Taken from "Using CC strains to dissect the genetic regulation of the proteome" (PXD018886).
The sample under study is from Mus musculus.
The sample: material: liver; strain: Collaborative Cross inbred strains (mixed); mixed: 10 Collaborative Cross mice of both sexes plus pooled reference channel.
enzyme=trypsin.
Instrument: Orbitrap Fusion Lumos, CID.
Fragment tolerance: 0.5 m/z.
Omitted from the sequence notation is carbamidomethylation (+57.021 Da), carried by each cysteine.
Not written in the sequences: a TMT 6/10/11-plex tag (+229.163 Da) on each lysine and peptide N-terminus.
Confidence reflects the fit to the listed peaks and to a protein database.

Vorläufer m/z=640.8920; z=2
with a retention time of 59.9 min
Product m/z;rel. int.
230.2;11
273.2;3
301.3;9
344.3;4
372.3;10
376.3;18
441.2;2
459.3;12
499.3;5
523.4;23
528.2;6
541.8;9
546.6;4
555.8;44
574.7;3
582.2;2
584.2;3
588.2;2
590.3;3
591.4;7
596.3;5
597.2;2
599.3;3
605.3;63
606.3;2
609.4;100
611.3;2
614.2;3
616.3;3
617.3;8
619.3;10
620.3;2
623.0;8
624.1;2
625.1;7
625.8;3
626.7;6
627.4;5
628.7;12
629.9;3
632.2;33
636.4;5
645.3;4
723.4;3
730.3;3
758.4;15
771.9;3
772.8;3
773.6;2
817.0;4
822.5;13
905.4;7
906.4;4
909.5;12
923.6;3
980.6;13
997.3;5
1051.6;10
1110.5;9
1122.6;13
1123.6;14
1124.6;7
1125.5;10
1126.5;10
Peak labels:
376.3 → y1 +K
523.4 → y2 +F
636.4 → y3 +L
822.5 → y4 +W
909.5 → y5 +S
980.6 → y6 +A
301.3 → b1 +A
372.3 → b2 +A
459.3 → b3 +S
645.3 → b4 +W
758.4 → b5 +L
905.4 → b6 +F
619.3 → y3-NH3
441.2 → b3-H2O
627.4 → b4-H2O
273.2 → a1
344.3 → a2
617.3 → a4
632.2 → parent-H2O²⁺
620.3 → y3-NH3+i
906.4 → b6+i
Leading candidate: AASWLFK (prob. 99%)
Precursor error: +0.0 ppm
Intensity explained: 34%
Bonds covered: 6 of 6
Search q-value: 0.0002
Organism: Mus musculus
Measured neutral mass: 1279.769 Da
Order not shown by the fragments: none